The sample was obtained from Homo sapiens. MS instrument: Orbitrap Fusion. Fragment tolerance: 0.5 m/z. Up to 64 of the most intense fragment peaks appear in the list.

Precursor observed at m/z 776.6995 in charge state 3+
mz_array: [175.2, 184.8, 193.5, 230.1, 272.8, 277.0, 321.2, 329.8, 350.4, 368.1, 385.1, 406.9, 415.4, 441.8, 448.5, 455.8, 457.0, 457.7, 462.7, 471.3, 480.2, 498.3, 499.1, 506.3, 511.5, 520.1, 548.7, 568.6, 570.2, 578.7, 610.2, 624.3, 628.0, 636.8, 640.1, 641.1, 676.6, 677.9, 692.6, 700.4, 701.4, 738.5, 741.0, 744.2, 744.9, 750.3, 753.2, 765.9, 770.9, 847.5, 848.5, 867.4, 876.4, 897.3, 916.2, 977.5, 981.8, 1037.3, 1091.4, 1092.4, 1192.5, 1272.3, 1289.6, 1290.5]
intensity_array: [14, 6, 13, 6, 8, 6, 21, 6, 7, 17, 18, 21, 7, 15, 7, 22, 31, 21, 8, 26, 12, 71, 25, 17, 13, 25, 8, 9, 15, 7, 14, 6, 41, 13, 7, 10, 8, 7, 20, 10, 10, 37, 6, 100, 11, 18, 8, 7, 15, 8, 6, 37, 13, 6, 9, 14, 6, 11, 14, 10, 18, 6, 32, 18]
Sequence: (+229.16)-RWS(+79.97)GNEPTDEFSDLPLR (99%)
Molecular formula: C96[13C]4H152N26[15N]O35P; Calculated mass: 2327.0786 Da; Error: -0.8 ppm; Explained intensity: 58%; Bonds covered: 10 of 16; Taxon: Homo sapiens
Peak assignments: 175.2 -> y1; 385.1 -> y3; 498.3 -> y4; 700.4 -> y6; 847.5 -> y7; 1091.4 -> y9; 1192.5 -> y10; 1289.6 -> y11; 455.8 -> b5^2; 568.6 -> b7^2; 676.6 -> b9^2; 916.2 -> b13^2; 321.2 -> b3-H3PO4^2; 406.9 -> b5-H3PO4^2; 471.3 -> b6-H3PO4^2; 570.2 -> b8-H3PO4^2; 610.2 -> b8-H2O^2; 628.0 -> b9-H3PO4^2; 692.6 -> b10-H3PO4^2; 765.9 -> b11-H3PO4^2; 193.5 -> b1^2 or y3^2; 520.1 -> b6^2 or b7-H3PO4^2; 744.2 -> prec-H3PO4^3; 770.9 -> prec-H2O^3; 499.1 -> y4 iso1; 1092.4 -> y9 iso1; 1290.5 -> y11 iso1